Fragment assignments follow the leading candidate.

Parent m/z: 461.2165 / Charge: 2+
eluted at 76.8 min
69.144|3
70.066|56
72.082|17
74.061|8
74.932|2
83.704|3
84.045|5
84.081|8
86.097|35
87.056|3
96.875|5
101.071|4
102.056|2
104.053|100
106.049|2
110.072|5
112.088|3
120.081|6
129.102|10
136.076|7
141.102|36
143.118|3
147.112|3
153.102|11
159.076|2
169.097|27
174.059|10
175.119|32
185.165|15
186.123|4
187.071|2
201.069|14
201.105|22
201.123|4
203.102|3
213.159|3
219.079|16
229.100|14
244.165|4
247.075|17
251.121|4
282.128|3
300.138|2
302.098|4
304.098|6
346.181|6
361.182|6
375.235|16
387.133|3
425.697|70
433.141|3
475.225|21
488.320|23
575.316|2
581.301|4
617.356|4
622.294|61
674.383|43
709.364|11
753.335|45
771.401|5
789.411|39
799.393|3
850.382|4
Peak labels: 70.066 (immonium P), 87.056 (immonium N), 104.053 (immonium M), 112.088 (immonium R-NH3), 120.081 (immonium F), 141.102 (a2), 159.076 (internal-AD-CO), 169.097 (b2), 175.119 (y1), 187.071 (internal-AD), 201.105 (internal-PM-CO), 229.100 (internal-PM), 282.128 (b3-H2O), 300.138 (b3), 361.182 (y3), 425.697 (y7++), 475.225 (y4), 622.294 (y5), 753.335 (y6), 850.382 (y7)
Interpretation: APMFNADR
Conf.: secure, 99%
PTMs: none | Elemental formula: C39H60N12O12S | Precursor error: +1.1 ppm | Backbone bonds with an ion: 6 of 7 | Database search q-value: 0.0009 | Stretches of unproven order: A6-D7

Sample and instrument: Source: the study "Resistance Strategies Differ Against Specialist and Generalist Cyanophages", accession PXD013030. The protease here was trypsin. Setup: Q Exactive, HCD.